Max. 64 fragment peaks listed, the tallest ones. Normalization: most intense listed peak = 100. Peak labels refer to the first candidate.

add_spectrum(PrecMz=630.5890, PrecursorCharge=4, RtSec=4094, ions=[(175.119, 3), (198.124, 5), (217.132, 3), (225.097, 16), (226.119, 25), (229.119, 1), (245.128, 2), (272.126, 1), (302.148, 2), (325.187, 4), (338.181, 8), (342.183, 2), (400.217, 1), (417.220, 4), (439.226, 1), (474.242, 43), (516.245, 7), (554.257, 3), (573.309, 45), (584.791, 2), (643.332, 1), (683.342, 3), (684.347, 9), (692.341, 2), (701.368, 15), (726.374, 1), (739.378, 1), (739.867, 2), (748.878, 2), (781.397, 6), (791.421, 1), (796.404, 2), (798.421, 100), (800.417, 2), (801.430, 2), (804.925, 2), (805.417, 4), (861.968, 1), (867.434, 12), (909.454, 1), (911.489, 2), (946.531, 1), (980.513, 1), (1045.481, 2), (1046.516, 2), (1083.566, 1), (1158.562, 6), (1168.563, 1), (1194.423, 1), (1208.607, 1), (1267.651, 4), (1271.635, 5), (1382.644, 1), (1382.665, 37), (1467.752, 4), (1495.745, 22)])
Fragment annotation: 175.119 is y1 | 198.124 is int PQ-CO | 217.132 is int PF-CO | 225.097 is b2 | 226.119 is int PQ | 229.119 is int DL | 245.128 is int PF | 272.126 is int GVD | 302.148 is int PFG | 325.187 is int PQV | 338.181 is b3 | 417.220 is y4 | 439.226 is b4 | 474.242 is y5 | 516.245 is int PFGVD | 554.257 is b5 | 573.309 is y6 | 584.791 is b11^2 | 684.347 is y7-NH3 | 701.368 is y7 | 739.378 is b14-H2O^2 | 739.867 is b14-NH3^2 | 781.397 is y8-NH3 | 796.404 is b7 | 798.421 is y8 | 804.925 is b15^2 | 867.434 is b8 | 1168.563 is b11 | 1267.651 is b12 | 1382.665 is b13 | 1467.752 is a14 | 1495.745 is b14
Top hit: SHLTDKNAPFGVDLLLPQVGGNAR - secure
Formula: C111H179N33O34
Matched intensity: 89%
Order taken from the database: S1-H2, K6-N7, P9-G11, G21-A23

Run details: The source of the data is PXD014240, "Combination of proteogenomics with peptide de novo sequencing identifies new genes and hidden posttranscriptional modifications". The sample was prepared from Sordaria macrospora. Experimental condition: strain: R19027 (wild type); genotype: wild type; genome: PRJNA391581; material: mycelium; time: 7 days; medium: BMM liquid medium; method: trypsin digestion, pH 8. The sample was digested using trypsin.